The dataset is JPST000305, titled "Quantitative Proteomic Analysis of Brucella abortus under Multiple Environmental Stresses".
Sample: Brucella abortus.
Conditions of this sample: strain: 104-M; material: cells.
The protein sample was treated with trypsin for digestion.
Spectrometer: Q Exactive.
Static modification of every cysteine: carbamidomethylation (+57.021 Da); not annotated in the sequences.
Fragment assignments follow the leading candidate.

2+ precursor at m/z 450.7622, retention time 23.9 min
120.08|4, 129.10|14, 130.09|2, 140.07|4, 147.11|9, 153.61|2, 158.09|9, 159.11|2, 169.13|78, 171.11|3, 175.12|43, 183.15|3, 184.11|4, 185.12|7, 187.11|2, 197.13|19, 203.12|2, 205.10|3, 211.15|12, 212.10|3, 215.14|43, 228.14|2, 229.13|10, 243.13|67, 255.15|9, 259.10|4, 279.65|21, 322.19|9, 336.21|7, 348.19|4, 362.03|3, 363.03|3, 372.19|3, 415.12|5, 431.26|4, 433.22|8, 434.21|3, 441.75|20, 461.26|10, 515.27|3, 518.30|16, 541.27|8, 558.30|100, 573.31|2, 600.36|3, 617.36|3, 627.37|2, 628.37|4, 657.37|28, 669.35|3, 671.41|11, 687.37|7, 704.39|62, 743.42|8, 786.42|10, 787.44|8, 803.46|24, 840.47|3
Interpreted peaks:
147.11	y1 +K
431.26	y4 +GNL
518.30	y5 +S
617.36	y6 +V
704.39	y7 +S
803.46	y8 +V
197.13	b2 +PV
129.10	y1-H2O
130.09	y1-NH3
687.37	y7-NH3
169.13	a2
259.10	int. SGN
372.19	int. SGNL
Top candidate: PVSVSGNLK [confident, 99%]
Modifications: none; Theoretical neutral mass: 899.5076 Da; Protein match: 3-deoxy-D-manno-octulosonic acid transferase (kdtA, Q579N0); Protein's organism: Brucella abortus